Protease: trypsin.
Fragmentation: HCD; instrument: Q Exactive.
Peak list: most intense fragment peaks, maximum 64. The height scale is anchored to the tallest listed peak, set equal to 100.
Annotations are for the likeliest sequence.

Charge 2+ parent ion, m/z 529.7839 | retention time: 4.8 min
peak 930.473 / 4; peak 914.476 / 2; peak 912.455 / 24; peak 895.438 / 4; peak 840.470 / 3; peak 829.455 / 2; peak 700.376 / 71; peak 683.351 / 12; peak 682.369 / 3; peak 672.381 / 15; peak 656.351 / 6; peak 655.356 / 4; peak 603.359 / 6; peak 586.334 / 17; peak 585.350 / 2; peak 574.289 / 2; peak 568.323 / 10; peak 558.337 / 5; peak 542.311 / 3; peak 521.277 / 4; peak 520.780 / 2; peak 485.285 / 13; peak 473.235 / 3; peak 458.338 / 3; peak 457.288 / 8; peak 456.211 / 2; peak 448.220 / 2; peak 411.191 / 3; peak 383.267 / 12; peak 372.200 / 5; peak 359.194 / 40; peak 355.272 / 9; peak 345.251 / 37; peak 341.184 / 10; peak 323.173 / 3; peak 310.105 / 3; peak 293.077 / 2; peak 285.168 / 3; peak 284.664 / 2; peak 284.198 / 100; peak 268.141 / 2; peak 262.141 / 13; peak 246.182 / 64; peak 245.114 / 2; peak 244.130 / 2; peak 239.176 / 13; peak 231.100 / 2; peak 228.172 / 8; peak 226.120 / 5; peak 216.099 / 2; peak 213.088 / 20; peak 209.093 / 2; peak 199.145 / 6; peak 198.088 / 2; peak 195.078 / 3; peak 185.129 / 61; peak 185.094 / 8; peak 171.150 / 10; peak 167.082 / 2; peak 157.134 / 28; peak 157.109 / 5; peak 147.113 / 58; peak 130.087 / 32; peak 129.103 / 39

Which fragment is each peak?
147.113 -> y1 +K, 262.141 -> y2 +D, 359.194 -> y3 +P, 473.235 -> y4 +N, 574.289 -> y5 +T, 285.168 -> b2 +RQ, 372.200 -> b3 +S, 485.285 -> b4 +I, 586.334 -> b5 +T, 700.376 -> b6 +N, 912.455 -> b8 +PD, 129.103 -> y1-H2O, 130.087 -> y1-NH3, 244.130 -> y2-H2O, 245.114 -> y2-NH3, 341.184 -> y3-H2O, 456.211 -> y4-NH3, 268.141 -> b2-NH3, 568.323 -> b5-H2O, 284.664 -> b5-H2O++, 682.369 -> b6-H2O, 683.351 -> b6-NH3, 895.438 -> b8-NH3, 448.220 -> b8-NH3++, 457.288 -> a4, 558.337 -> a5, 672.381 -> a6, 520.780 -> precursor-H2O++, 521.277 -> precursor-NH3++, 185.094 -> internal PD-CO, 198.088 -> internal QS-H2O, 213.088 -> internal PD, 216.099 -> internal QS

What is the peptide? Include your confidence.
1. RQSITNPDK, almost certain

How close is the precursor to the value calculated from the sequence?
Error +1.5 ppm vs. calculated m/z 529.7831.

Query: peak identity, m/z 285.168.
You are looking at b2 at m/z 285.168, which corresponds to the first 2 residues (RQ), charge 1+.